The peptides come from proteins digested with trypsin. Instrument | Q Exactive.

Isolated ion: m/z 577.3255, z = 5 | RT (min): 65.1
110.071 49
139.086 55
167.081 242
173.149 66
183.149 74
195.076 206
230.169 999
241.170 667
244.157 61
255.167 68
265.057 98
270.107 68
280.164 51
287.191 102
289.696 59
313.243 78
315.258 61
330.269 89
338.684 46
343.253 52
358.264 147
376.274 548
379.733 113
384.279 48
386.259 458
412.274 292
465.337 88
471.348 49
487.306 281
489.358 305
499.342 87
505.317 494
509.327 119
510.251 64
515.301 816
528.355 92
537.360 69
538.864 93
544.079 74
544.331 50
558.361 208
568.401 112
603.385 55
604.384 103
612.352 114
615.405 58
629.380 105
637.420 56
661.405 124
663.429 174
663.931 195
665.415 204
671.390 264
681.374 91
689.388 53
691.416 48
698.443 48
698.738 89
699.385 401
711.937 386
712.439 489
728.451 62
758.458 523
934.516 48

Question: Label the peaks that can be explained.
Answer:
m/z 376.27: y1 +K[+229.1629]
m/z 505.32: y2 +E
m/z 604.38: y3 +V
m/z 691.42: y4 +S
m/z 689.39: y12^3
m/z 343.25: b1 +[+229.1629]-I
m/z 510.25: b2 +S[+79.9663]
m/z 358.26: y1-H2O
m/z 487.31: y2-H2O
m/z 244.16: y2-H2O^2
m/z 412.27: b2-H3PO4
m/z 509.33: b3-H3PO4
m/z 538.86: b6-H3PO4^2
m/z 603.39: b7-H3PO4^2
m/z 315.26: a1
m/z 568.40: int(PIK[+229.1629])
m/z 230.17: tag ion

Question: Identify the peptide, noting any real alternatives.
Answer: [+229.1629]-IS[+79.9663]PPIK[+229.1629]EEETK[+229.1629]GDSVEK[+229.1629]
Probability correct: 99%